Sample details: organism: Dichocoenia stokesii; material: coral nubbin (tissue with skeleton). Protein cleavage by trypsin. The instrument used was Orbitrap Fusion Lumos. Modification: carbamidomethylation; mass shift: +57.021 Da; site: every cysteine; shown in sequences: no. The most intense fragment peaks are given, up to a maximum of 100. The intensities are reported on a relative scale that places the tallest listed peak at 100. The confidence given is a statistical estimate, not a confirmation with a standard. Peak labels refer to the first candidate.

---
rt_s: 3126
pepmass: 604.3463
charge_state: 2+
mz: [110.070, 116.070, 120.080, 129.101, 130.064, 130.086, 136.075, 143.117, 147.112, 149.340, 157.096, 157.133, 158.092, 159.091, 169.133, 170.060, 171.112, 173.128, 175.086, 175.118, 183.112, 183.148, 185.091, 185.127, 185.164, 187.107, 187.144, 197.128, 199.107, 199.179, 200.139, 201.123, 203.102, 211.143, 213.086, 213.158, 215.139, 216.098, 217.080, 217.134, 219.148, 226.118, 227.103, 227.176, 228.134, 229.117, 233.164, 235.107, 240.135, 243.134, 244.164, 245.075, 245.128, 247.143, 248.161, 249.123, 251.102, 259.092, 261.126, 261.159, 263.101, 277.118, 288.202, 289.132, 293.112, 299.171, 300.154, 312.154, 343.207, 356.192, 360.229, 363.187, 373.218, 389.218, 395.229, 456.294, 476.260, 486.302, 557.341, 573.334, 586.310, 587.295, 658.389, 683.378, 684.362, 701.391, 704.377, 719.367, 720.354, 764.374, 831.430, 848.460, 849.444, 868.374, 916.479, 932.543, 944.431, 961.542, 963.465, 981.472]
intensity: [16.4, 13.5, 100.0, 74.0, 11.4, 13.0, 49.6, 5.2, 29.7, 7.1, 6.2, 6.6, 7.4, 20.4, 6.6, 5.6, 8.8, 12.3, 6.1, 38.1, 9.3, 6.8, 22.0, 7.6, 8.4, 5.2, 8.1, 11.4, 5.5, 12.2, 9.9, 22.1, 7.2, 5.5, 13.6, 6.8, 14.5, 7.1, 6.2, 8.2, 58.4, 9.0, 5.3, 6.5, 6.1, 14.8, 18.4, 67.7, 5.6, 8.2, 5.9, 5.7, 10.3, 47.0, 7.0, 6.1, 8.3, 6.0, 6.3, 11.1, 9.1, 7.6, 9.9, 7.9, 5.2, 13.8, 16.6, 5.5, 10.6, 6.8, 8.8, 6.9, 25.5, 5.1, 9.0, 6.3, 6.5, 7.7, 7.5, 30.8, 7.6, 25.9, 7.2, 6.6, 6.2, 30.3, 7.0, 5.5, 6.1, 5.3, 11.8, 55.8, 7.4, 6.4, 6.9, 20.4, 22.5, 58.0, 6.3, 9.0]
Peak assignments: y1 +R (175.118); y3 +PT (373.218); y4 +I (486.302); y5 +S (573.334); y6 +Q (701.391); y7 +F (848.460); y8 +L (961.542); b2 +FV (247.143); b3 +L (360.229); y1-NH3 (158.092); y3-NH3 (356.192); y6-H2O (683.378); y6-NH3 (684.362); y7-NH3 (831.430); b6-H2O (704.377); a2 (219.148); internal-LFQ (389.218); imm F (120.080)
Best match: FVLFQSIPTR
Probability: 99%
Could also be: -
Modified residues: none
Elemental formula: C58H90N14O14
Share of listed intensity explained: 35%
Bonds covered: 7 of 9
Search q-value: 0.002